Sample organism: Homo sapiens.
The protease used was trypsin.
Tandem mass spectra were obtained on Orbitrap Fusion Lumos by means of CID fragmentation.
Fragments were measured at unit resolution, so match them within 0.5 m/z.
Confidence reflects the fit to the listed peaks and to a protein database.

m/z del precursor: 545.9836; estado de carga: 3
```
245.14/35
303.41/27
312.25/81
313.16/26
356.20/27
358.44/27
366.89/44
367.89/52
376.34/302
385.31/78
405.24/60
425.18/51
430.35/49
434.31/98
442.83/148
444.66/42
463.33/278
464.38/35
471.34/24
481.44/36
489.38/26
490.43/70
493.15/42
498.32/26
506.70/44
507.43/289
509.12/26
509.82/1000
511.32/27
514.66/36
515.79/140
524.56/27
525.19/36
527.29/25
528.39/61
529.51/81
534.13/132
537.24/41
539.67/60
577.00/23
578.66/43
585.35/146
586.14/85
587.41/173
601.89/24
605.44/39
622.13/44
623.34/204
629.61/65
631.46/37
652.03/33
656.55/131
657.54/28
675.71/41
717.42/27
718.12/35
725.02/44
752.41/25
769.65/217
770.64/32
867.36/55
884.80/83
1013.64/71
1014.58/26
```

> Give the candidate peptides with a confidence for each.
[TMT6plex]-SLILLDEC[Carbamidomethyl]SK[TMT6plex] (0.99)

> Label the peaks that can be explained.
y3²⁺ 312.25
y1 376.34
b5²⁺ 385.31
b2 430.35
b6²⁺ 442.83
y2 463.33
y2 isotope 464.38
b7²⁺ 507.43
b8²⁺ 587.41
y3 623.34
b4 656.55
b4 isotope 657.54
y4 752.41
b5 769.65
b5 isotope 770.64
y5 867.36
b7 1013.64
b7 isotope 1014.58

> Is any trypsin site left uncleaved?
No missed cleavages.

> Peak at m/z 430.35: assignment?
The m/z 430.35 peak is b2, meaning the first 2 residues (SL), charge 1+.

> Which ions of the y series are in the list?
y1, y2, y3, y4 and y5.